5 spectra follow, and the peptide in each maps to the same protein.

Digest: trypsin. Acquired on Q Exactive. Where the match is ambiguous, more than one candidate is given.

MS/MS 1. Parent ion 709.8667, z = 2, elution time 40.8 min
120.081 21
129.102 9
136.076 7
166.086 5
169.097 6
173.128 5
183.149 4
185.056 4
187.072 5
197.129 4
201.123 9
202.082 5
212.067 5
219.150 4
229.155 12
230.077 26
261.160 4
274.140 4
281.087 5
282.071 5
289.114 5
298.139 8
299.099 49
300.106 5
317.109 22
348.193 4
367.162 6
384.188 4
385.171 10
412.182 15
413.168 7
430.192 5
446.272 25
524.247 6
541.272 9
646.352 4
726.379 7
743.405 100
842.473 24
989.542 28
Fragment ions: 120.081 F immonium, 169.097 internal PA, 173.128 internal SL-CO, 197.129 internal VP, 201.123 internal SL, 202.082 a2, 212.067 b2-H2O, 230.077 b2, 261.160 internal LF, 289.114 a3, 298.139 internal PAE, 299.099 b3-H2O, 317.109 b3, 348.193 internal SLF, 385.171 internal PAES, 412.182 b4-H2O, 413.168 b4-NH3, 430.192 b4, 446.272 y4, 541.272 internal PAESR, 646.352 y6, 726.379 y7-NH3, 743.405 y7, 842.473 y8, 989.542 y9
Ranked matches:
#1 DNSLFVPAESRLA | 0.99

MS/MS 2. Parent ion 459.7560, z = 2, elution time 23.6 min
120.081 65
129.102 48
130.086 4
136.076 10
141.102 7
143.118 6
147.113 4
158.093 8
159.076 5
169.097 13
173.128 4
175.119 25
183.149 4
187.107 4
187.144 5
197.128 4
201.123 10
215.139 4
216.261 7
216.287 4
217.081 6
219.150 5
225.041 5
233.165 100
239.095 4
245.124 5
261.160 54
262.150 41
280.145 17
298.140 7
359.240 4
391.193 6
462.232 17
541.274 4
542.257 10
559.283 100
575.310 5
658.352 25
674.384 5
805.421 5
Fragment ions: 120.081 F immonium, 141.102 internal PA-CO, 158.093 y1-NH3, 169.097 internal PA, 175.119 y1, 197.128 internal VP, 217.081 internal ES, 233.165 a2, 245.124 y2-NH3, 261.160 b2, 262.150 y2, 280.145 y5++, 298.140 internal PAE, 391.193 y3, 462.232 y4, 541.274 y5-H2O, 542.257 y5-NH3, 559.283 y5, 658.352 y6, 805.421 y7
Ranked matches:
#1 LFVPAESR | 0.99

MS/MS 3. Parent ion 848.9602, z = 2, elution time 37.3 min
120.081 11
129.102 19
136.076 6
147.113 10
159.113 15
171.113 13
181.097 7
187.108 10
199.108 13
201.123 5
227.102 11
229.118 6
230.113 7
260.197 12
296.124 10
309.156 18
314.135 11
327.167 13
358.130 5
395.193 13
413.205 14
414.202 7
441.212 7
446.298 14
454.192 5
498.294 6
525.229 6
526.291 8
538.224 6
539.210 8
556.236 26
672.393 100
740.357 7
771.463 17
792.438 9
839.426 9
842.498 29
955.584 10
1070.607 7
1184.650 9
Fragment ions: 129.102 y1-H2O, 147.113 y1, 159.113 a2, 171.113 internal AV, 181.097 internal PT-H2O, 187.108 b2, 199.108 internal PT, 201.123 internal DI-CO, 227.102 internal PE, 229.118 internal DI, 230.113 internal TQ, 260.197 y2, 296.124 internal PES-H2O, 309.156 internal PTQ-H2O, 314.135 internal PES, 327.167 internal PTQ, 413.205 internal VPES, 441.212 internal PTQN, 446.298 y4, 526.291 internal PESVL, 556.236 internal PTQND, 672.393 y6, 771.463 y7, 842.498 y8, 955.584 y9, 1070.607 y10, 1184.650 y11
Ranked matches:
#1 SVPTQNDIAVPESVLK | 0.99

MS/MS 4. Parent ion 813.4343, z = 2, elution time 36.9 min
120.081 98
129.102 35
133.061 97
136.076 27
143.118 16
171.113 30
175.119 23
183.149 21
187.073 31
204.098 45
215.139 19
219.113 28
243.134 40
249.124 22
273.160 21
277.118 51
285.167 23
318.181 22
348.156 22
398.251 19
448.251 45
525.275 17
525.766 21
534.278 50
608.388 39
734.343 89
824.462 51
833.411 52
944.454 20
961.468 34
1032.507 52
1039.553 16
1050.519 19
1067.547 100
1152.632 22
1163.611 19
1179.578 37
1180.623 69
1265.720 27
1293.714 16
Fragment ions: 133.061 y1, 187.073 y2-NH3, 204.098 y2, 215.139 internal IT, 243.134 internal EL, 285.167 b2, 398.251 b3, 525.275 b9-H2O++, 525.766 b9-NH3++, 534.278 b9++, 608.388 b5, 824.462 b7, 1039.553 a9, 1050.519 b9-NH3, 1067.547 b9, 1152.632 a10, 1163.611 b10-NH3, 1180.623 b10, 1265.720 a11, 1293.714 b11
Ranked matches:
#1 QRLPITDNELIEAN | 0.90

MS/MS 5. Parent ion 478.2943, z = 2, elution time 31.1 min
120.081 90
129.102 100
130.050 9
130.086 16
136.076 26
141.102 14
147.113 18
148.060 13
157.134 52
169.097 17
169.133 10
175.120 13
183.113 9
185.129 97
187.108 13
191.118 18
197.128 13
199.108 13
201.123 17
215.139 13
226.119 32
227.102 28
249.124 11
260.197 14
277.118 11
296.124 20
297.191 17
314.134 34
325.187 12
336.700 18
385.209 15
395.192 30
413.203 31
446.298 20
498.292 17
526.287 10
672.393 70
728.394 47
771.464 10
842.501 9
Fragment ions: 129.102 y1-H2O, 130.086 y1-NH3, 147.113 y1, 157.134 a2, 185.129 b2, 215.139 y4-NH3++, 260.197 y2, 296.124 internal PES-H2O, 314.134 internal PES, 336.700 y6++, 413.203 internal VPES, 446.298 y4, 526.287 internal PESVL, 672.393 y6, 771.464 y7, 842.501 y8
Ranked matches:
#1 IAVPESVLK | 0.99

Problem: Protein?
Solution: 60S ribosomal protein (AA0117_g6745, A0A177D905, Alternaria alternata).

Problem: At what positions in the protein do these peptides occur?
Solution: SVPTQNDIAVPESVLK (5-20), IAVPESVLK (12-20), DNSLFVPAESRLA (78-90), LFVPAESR (81-88), QRLPITDNELIEAN (165-178).

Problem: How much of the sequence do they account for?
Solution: Coverage 17% (43/249 residues).